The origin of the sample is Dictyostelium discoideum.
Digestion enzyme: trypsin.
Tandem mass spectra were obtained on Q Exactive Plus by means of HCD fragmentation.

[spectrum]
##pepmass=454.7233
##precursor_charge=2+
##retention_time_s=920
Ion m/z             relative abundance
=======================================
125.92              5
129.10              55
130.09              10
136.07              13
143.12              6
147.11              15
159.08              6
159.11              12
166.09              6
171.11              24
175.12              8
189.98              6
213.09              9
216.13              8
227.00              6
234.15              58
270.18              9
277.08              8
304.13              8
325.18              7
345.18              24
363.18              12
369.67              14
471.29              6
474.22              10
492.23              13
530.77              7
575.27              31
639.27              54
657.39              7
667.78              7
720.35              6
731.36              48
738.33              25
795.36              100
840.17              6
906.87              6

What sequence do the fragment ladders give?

Precursor: m/z 454.7233; charge: 2+; neutral mass: 907.432 Da.

The y series goes from the C-terminus, and its starting value is water plus a proton (19.018):
y1 147.11: +128.09 = K
y2 234.15: +87.04 = S
y3 363.18: +129.03 = E
y4 492.23: +129.05 = E
y5 639.27: +147.04 = M(+15.99)
y6 738.33: +99.06 = V
y7 795.36: +57.03 = G
Last y ion to whole peptide (MH+): 113.08 = L/I

b series, read from the N-terminus, beginning at a proton (1.007):
b2 171.11: +170.10 = tentatively A + V, or G + L/I, order unknown
b3 270.18: +99.07 = V

The match is the peptide LGVM(ox)EESK. Its calculated mass is 907.432 Da. These steps cannot tell L from I.

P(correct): 0.99
Peaks accounted for: {"y1": 147.11, "y2": 234.15, "y3": 363.18, "y4": 492.23, "y5": 639.27, "y6": 738.33, "y6^2": 369.67, "y7": 795.36, "b2": 171.11, "b3": 270.18, "y1-H2O": 129.10, "y1-NH3": 130.09, "y2-H2O": 216.13, "y3-H2O": 345.18, "y4-H2O": 474.22, "y5-CH4SO": 575.27, "y7-CH4SO": 731.36, "a2": 143.12, "internal M(ox)E": 277.08, "internal GVM(ox)": 304.13}